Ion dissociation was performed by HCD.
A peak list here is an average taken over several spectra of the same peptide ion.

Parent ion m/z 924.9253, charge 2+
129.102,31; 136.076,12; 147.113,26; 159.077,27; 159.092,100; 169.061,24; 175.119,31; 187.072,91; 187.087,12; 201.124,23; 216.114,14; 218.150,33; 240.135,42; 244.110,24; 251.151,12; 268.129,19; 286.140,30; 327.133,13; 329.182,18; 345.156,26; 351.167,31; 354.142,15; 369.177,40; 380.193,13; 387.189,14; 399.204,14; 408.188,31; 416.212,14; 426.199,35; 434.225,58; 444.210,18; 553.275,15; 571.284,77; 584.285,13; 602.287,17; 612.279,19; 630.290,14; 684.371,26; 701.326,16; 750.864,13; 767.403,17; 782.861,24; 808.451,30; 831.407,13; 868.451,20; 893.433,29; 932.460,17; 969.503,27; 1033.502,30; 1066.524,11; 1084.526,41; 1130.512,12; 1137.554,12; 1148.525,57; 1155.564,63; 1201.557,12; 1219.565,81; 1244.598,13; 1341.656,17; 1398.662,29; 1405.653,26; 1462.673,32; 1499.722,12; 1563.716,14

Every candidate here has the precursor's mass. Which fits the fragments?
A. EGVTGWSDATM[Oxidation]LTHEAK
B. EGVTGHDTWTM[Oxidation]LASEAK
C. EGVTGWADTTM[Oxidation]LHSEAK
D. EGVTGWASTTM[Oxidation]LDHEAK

Answer: C
The b and y ions that match come to 11 for A, 10 for B, 19 for C and 13 for D.

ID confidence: 99%
Fragment matches:
147.113 y1
218.150 y2
434.225 y4
571.284 y5
684.371 y6
831.407 y7
932.460 y8
1033.502 y9
1148.525 y10
1219.565 y11
1405.653 y12
1462.673 y13
1563.716 y14
187.072 b2
286.140 b3
387.189 b4
444.210 b5
630.290 b6
701.326 b7
129.102 y1-H2O
201.124 y2-NH3
329.182 y3-H2O
416.212 y4-H2O
553.275 y5-H2O
767.403 y7-CH4SO
868.451 y8-CH4SO
969.503 y9-CH4SO
1084.526 y10-CH4SO
1130.512 y10-H2O
1155.564 y11-CH4SO
1201.557 y11-H2O
1341.656 y12-CH4SO
1398.662 y13-CH4SO
1499.722 y14-CH4SO
169.061 b2-H2O
268.129 b3-H2O
369.177 b4-H2O
426.199 b5-H2O
612.279 b6-H2O
159.077 a2
602.287 a6
216.114 int. GW-CO
244.110 int. GW
251.151 int. LH
345.156 int. TGW
354.142 int. HSE
159.092 immonium W